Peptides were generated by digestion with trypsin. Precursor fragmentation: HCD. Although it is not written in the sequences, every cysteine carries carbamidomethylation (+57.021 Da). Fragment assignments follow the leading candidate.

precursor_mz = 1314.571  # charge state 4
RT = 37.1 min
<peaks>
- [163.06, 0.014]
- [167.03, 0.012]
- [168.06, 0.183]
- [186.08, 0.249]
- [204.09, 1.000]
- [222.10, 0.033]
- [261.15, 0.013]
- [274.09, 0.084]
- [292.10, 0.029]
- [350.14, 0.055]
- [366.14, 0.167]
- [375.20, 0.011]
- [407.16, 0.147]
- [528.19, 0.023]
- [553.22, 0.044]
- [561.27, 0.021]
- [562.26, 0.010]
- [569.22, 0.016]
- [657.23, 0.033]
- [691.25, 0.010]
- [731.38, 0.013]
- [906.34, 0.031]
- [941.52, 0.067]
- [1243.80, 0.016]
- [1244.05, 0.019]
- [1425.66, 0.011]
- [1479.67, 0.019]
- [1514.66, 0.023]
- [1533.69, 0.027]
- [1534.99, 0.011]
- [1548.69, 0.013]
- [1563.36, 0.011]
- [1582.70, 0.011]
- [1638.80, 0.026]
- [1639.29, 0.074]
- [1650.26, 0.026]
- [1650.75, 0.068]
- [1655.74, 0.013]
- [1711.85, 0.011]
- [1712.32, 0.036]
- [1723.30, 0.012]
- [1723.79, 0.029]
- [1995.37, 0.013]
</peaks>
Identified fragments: nothing assigned
ID: no reliable match